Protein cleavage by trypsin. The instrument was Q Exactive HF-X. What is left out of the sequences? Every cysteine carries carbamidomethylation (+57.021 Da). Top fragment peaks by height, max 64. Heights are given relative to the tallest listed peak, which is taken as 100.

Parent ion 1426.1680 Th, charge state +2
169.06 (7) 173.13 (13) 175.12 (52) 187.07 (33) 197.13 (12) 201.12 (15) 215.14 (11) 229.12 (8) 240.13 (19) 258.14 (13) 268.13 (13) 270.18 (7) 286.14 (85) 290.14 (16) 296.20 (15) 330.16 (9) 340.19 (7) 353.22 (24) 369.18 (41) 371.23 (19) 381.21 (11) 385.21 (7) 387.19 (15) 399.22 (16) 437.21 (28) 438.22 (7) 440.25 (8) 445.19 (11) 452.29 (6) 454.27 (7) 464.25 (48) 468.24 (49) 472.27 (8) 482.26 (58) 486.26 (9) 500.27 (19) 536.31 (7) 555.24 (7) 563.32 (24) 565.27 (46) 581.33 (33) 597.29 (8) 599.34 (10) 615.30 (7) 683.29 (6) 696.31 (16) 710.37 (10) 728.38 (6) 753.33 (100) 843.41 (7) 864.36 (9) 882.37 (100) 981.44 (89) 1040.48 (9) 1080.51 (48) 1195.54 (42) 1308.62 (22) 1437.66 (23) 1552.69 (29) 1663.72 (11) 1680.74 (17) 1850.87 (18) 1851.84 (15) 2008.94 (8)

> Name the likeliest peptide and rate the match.
#1 EGVITVEEGSGLENELDVVEGMQFDR (high)

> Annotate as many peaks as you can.
169.06 b2-H2O, 173.13 internal TV-CO, 175.12 y1, 187.07 b2, 197.13 internal IT-H2O, 201.12 internal TV, 215.14 internal IT, 229.12 internal VE, 258.14 a3, 268.13 b3-H2O, 270.18 internal GVI, 286.14 b3, 290.14 y2, 330.16 internal TVE, 371.23 a4, 381.21 b4-H2O, 385.21 internal VVEG, 387.19 internal SGLE, 399.22 b4, 437.21 y3, 472.27 a5, 482.26 b5-H2O, 500.27 b5, 565.27 y4, 581.33 b6-H2O, 599.34 b6, 696.31 y5, 710.37 b7-H2O, 728.38 b7, 753.33 y6, 864.36 y7-H2O, 882.37 y7, 981.44 y8, 1040.48 b11-H2O, 1080.51 y9, 1195.54 y10, 1308.62 y11, 1437.66 y12, 1663.72 y14-NH3, 1680.74 y14, 1850.87 y16

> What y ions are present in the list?
y1, y2, y3, y4, y5, y6, y7, y8, y9, y10, y11, y12, y14 and y16.

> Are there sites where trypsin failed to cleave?
The peptide contains none.

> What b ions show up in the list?
b2, b3, b4, b5, b6 and b7.

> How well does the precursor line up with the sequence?
Error -0.5 ppm vs. calculated m/z 1426.1687.